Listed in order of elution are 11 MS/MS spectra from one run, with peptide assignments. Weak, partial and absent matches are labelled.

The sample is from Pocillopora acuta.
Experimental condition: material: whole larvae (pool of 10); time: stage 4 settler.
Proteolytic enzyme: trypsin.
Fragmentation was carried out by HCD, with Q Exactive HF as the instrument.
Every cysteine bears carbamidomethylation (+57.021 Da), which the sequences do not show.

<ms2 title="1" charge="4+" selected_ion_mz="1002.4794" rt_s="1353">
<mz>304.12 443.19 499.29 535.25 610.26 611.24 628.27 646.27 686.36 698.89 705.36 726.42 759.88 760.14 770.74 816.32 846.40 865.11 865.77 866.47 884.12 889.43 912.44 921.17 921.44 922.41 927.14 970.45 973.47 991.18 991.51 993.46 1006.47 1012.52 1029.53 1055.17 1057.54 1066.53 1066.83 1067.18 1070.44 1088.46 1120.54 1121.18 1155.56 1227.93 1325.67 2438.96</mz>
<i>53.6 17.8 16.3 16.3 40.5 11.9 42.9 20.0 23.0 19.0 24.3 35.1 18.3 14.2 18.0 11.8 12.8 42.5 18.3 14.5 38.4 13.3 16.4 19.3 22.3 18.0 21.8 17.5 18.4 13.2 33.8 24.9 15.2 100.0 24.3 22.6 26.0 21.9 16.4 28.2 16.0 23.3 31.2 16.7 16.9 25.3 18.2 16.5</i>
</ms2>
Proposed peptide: not identified

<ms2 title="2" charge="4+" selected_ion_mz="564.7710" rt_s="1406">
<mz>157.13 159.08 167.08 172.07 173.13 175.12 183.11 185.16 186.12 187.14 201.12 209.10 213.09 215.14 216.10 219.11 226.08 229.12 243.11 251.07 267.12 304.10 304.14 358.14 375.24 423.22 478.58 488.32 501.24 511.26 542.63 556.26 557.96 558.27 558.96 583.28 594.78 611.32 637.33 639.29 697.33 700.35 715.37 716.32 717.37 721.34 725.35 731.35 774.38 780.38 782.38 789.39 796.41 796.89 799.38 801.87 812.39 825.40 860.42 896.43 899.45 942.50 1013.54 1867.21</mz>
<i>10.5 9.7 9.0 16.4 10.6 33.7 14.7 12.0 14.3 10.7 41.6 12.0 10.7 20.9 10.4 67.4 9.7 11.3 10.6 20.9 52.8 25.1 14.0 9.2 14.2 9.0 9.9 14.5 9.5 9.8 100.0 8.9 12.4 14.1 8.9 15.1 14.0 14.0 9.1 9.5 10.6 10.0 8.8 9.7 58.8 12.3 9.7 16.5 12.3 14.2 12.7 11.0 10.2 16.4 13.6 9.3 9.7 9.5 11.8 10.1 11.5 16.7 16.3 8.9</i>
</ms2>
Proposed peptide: YMNGAATNPDAHAFAHAAAQVK
Confidence: 85%
Formula: C98H146N30O30S | Monoisotopic mass: 2255.0542 Da | Precursor error: +0.3 ppm | Cleavages seen: 6 of 21 | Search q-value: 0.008 | Residues the ladder does not order: Y1-A5, A6-T7, P9-D10, A11-H12, F14-K22
Fragment annotation:
- y9, 942.50
- y10, 1013.54
- y12^2, 611.32
- y14^2, 717.37
- y14^3, 478.58
- y15^2, 774.38
- y17^2, 860.42
- a2, 267.12

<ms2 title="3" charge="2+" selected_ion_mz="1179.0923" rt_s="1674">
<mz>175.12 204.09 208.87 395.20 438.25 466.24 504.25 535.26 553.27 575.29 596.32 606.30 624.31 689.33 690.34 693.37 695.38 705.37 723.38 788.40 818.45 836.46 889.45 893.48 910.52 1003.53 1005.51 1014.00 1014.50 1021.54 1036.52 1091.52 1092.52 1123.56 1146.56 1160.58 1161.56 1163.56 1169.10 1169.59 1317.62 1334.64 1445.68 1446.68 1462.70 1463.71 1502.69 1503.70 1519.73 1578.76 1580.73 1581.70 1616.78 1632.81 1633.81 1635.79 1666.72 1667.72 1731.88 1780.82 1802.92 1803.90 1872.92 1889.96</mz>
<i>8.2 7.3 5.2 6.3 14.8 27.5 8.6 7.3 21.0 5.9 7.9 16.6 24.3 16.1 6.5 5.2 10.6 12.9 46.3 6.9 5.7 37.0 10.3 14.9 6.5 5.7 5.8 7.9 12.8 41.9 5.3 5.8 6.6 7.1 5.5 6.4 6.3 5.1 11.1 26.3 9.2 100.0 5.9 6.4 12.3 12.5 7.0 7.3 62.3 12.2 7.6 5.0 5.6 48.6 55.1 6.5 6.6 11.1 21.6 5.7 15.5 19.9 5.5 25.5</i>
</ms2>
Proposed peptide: no peptide assigned
Several fragments fit a peptide of similar m/z: GTGLHSAVLGQPNSFTVNASNAGR/2 at m/z 1178.09, with y1 175.12, b5 466.24, y5 504.25, b6 553.27, y6 575.29, b7 624.31, b8 723.38, y8 788.40, b9 836.46, y9 889.45, b10 893.48, b11 1021.54, y10 1036.52, y13 1334.64, y14 1462.70, y15 1519.73, y16 1632.81, y17 1731.88, y18 1802.92

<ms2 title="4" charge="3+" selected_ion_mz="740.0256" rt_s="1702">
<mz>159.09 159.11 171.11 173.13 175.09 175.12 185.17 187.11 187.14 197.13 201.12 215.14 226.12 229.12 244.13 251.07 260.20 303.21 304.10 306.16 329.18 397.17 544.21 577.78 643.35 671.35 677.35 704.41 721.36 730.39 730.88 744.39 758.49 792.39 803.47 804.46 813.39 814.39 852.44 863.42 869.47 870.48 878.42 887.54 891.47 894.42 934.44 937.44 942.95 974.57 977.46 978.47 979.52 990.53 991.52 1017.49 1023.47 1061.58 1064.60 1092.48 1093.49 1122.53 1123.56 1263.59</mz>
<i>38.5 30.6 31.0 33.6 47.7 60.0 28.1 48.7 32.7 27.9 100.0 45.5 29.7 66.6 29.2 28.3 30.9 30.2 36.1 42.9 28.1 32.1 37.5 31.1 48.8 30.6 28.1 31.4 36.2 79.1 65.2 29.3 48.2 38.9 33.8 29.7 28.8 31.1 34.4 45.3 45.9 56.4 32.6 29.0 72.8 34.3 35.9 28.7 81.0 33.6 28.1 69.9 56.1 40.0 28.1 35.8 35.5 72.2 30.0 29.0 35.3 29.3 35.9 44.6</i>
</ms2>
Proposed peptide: unidentified

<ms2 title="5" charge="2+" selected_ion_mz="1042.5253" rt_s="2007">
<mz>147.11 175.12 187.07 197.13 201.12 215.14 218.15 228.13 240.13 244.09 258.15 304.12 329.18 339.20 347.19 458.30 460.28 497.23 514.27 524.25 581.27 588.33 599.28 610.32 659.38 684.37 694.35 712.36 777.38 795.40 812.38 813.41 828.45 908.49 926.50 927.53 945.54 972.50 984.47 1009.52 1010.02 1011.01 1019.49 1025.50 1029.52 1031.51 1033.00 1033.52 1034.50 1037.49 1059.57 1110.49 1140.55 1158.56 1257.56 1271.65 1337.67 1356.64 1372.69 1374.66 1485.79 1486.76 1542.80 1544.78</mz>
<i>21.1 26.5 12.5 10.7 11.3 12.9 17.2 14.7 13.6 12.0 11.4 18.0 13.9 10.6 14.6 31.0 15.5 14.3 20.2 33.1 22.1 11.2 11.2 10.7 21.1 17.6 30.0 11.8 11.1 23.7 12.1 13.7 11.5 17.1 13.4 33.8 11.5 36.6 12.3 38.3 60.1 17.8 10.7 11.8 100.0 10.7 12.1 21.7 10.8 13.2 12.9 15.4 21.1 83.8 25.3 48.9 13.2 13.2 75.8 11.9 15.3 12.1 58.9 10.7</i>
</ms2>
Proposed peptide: GVTVQYVDYGNSETLPITK
Confidence: 45%
Fragment annotation:
- y1, 147.11
- y4, 458.30
- y10, 1059.57
- y12, 1337.67
- b3, 258.15
- b9, 1025.50
- b3-H2O, 240.13
- b4-H2O, 339.20
- prec-H2O^2, 1033.52

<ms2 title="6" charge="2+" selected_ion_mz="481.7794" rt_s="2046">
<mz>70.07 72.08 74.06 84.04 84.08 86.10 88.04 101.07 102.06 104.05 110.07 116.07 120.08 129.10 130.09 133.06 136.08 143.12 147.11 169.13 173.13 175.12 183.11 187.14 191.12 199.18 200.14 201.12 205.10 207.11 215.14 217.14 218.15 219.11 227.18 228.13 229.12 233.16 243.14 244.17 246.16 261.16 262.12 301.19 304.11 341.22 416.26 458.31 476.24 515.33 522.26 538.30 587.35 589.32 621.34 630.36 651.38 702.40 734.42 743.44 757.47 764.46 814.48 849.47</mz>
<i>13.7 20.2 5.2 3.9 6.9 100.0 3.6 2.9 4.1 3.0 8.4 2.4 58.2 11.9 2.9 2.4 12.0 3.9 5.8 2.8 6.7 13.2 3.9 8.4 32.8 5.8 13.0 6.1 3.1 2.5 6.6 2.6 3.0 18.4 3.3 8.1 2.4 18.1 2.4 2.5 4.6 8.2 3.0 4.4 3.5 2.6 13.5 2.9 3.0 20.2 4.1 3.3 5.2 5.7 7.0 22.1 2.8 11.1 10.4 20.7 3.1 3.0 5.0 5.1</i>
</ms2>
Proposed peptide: IFLLEEAK
Confidence: 90%
Formula: C46H75N9O13 | Monoisotopic mass: 961.5484 Da | Precursor error: -4.3 ppm | Cleavages seen: 6 of 7 | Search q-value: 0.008 | Residues the ladder does not order: none
Fragment annotation:
- y1, 147.11
- y2, 218.15
- y4, 476.24
- y5, 589.32
- y6, 702.40
- y7, 849.47
- b2, 261.16
- y1-H2O, 129.10
- y1-NH3, 130.09
- y2-H2O, 200.14
- y2-NH3, 201.12
- a2, 233.16
- imm(E-H2O), 84.04
- imm(K-NH3), 84.08
- imm(L/I), 86.10
- imm(E), 102.06
- imm(F), 120.08
Probably co-isolated: AFLDVGLAR/2 at m/z 481.28, with y1 175.12, b2 219.11, y2 246.16, y4 416.26, y5 515.33, y6 630.36, y7 743.44

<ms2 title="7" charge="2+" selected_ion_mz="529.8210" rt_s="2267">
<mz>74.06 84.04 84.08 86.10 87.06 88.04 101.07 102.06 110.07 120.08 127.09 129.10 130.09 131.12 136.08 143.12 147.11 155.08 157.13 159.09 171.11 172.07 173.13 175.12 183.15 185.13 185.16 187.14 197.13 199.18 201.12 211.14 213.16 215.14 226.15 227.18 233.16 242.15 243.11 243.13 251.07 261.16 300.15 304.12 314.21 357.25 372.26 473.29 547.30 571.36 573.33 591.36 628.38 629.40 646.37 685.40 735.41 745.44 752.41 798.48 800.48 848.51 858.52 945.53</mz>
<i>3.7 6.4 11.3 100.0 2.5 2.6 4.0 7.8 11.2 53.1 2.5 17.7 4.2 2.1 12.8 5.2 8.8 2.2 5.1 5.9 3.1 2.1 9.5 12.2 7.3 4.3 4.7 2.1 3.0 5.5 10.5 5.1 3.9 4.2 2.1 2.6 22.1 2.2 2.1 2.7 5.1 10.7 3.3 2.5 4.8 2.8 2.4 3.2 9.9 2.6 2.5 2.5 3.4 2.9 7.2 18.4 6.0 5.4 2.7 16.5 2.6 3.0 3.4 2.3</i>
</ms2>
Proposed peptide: LFLGGPLSVR
Confidence: 85%
Formula: C50H83N13O12 | Monoisotopic mass: 1057.6284 Da | Precursor error: -0.9 ppm | Cleavages seen: 5 of 9 | Residues the ladder does not order: L1-F2, P6-V9
Fragment annotation:
- y1, 175.12
- y5, 571.36
- y6, 628.38
- y7, 685.40
- y8, 798.48
- b2, 261.16
- a2, 233.16
- GP-CO internal, 127.09
- LG-CO internal, 143.12
- GP internal, 155.08
- LG internal, 171.11
- LS-CO internal, 173.13
- PL-CO internal, 183.15
- LS internal, 201.12
- PL internal, 211.14
- imm(L/I), 86.10
- imm(F), 120.08

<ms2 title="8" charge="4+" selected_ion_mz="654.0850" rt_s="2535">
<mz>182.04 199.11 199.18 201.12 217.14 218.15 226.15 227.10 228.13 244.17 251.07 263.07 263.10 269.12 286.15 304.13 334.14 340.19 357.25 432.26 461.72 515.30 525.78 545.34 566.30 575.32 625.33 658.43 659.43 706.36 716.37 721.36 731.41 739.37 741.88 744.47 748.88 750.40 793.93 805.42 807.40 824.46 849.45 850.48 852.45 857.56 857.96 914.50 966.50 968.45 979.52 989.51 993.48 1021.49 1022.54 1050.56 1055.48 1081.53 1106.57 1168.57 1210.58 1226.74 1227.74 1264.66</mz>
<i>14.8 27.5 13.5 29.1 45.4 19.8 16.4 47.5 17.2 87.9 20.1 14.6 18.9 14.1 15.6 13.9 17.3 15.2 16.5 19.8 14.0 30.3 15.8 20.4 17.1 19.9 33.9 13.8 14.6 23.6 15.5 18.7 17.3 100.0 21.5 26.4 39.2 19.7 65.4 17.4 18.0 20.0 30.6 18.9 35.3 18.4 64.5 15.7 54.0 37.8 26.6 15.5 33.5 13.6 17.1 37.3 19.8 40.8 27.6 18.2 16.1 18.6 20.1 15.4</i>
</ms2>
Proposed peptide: unassigned

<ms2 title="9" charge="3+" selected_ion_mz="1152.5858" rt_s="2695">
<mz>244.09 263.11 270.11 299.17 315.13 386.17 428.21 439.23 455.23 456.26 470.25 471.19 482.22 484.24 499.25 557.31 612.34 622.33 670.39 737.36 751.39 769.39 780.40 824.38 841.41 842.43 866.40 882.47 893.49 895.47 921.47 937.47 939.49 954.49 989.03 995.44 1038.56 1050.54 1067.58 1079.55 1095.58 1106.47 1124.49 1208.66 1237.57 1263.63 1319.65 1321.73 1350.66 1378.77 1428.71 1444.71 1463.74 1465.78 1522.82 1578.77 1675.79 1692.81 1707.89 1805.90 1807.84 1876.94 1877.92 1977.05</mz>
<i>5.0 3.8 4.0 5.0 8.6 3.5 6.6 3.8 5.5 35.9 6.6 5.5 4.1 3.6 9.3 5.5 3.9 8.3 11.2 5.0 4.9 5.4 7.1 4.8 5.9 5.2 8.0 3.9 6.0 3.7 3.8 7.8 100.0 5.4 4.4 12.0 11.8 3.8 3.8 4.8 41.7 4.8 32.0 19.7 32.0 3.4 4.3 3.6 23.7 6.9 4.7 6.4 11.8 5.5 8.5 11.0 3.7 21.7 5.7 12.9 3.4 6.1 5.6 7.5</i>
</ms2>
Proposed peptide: unidentified
Several fragments fit a peptide of similar m/z: AINEALNDLLIEEEDYNGLR/2 at m/z 1152.58, with b3 299.17, b5 499.25, b6 612.34, y5 622.33, y6 737.36, b8 841.41, y7 866.40, b9 954.49, y8 995.44, b10 1067.58, y9 1124.49, y10 1237.57, y11 1350.66, y12 1463.74, y13 1578.77, y14 1692.81, y15 1805.90, y16 1876.94

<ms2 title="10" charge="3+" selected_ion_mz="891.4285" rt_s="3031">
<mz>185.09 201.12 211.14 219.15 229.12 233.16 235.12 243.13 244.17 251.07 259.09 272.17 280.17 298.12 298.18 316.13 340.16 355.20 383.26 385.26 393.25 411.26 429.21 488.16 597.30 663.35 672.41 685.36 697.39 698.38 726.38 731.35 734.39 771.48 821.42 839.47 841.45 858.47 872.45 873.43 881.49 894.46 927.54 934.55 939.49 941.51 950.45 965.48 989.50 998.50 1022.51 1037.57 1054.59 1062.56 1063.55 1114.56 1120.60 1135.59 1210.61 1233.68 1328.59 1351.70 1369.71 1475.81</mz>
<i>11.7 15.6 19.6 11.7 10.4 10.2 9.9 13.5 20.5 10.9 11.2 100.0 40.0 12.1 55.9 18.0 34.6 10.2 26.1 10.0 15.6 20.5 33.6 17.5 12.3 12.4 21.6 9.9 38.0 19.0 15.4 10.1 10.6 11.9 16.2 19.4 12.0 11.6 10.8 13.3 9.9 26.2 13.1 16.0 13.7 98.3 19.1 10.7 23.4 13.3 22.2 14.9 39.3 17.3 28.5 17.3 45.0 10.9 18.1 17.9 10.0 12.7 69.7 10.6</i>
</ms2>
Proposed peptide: unidentified
Several fragments fit a peptide of similar m/z: DADDAIADLNGKELLGEYVALELAR/3 at m/z 892.12, with b5 488.16, y10 1120.60, y11 1233.68, b13 1328.59, y13 1475.81

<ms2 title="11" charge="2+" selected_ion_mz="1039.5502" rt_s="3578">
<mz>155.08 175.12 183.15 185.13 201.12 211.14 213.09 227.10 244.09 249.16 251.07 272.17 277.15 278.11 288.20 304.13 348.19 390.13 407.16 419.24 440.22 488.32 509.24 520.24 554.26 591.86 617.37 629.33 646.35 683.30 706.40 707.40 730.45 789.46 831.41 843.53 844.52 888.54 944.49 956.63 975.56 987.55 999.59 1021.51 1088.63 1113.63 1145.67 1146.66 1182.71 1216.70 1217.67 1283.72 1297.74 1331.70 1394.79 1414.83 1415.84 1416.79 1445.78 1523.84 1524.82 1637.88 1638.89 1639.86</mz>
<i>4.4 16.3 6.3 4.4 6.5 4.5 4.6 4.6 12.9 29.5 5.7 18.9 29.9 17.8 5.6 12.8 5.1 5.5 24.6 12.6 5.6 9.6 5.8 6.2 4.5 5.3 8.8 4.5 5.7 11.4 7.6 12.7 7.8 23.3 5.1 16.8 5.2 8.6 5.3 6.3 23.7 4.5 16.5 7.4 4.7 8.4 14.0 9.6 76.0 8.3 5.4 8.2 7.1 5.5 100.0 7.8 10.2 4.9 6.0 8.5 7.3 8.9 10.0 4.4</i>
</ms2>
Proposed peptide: unassigned